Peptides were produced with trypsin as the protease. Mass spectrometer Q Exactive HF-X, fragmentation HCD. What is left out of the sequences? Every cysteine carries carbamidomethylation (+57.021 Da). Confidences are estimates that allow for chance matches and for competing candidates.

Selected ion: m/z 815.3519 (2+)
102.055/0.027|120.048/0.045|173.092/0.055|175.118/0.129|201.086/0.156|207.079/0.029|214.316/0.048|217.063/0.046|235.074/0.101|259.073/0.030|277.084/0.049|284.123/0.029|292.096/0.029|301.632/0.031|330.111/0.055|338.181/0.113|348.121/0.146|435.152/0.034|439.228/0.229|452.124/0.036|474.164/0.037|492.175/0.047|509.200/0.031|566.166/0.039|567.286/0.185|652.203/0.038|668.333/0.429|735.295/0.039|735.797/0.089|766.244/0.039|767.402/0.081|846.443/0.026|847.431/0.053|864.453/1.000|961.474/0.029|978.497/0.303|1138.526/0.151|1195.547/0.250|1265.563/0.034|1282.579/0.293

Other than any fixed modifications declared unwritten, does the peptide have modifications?
Yes, it carries oxidation on M3.

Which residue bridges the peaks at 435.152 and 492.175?
Taking the difference yields 57.023, in agreement with glycine (G), residue mass 57.021.

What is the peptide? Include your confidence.
AEM[+15.9949]SGCNPVTQTYR
Assignment confidence: 0.99

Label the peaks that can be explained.
imm E 102.06, a2 173.09, y1 175.12, b2 201.09, internal-M[+15.9949]S-28 207.08, internal-M[+15.9949]S-18 217.06, internal-M[+15.9949]S 235.07, internal-EM[+15.9949]-18 259.07, internal-EM[+15.9949] 277.08, b3-64 284.12, internal-M[+15.9949]SG 292.10, b3-18 330.11, y2 338.18, b3 348.12, b4 435.15, y3 439.23, internal-M[+15.9949]SGC 452.12, b5-18 474.16, b5 492.18, y4 567.29, b6 652.20, y5 668.33, b7 766.24, y6 767.40, y7-18 846.44, y7-17 847.43, y7 864.45, y8-17 961.47, y8 978.50, y9 1138.53, y10 1195.55, y11-17 1265.56, y11 1282.58